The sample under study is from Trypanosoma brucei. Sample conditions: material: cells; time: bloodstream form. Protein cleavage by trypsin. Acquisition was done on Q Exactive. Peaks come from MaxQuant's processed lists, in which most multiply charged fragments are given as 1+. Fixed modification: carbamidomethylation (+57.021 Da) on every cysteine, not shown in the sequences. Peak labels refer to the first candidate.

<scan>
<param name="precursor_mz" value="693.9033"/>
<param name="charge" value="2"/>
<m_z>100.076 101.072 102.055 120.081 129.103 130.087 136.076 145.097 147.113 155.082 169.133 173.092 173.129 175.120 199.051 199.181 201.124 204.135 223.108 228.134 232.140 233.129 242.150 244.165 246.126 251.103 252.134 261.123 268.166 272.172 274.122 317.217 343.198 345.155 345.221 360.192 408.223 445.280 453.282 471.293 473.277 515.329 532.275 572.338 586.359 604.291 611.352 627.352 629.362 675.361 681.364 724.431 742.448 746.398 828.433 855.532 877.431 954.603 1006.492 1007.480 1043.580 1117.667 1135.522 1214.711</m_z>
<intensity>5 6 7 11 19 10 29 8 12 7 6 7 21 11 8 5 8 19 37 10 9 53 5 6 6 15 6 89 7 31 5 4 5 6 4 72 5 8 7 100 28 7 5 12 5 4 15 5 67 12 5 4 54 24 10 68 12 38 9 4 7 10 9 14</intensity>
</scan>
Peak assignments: y1-H2O at 129.103, y1-NH3 at 130.087, immonium Y at 136.076, a2 at 145.097, y1 at 147.113, b2-H2O at 155.082, b2 at 173.092, y2 at 204.135, GIG internal at 228.134, PY-CO internal at 233.129, a3 at 242.150, b3-H2O at 252.134, PY internal at 261.123, PGI internal at 268.166, y3 at 317.217, PYV internal at 360.192, y5 at 471.293, PYVL internal at 473.277, b5 at 532.275, y6 at 572.338, PYVLI internal at 586.359, y7-H2O at 611.352, b6-H2O at 627.352, y7 at 629.362, y8-H2O at 724.431, y8 at 742.448, y9 at 855.532, y10 at 954.603, y11 at 1117.667, y12 at 1214.711
Best hit: ATPYVLIGTPGIGK (0.99)
Precursor mass error: +0.1 ppm
Matched intensity: 70%
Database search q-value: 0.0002
Protein match: Retrotransposon hotspot (RHS) protein 1 (Tb927.5.295b, B2ZWB7)
Location: 327-340
Taxon: Trypanosoma brucei
Observed mass: 1385.792 Da
Order not shown by the fragments: A1-T2, P10-G11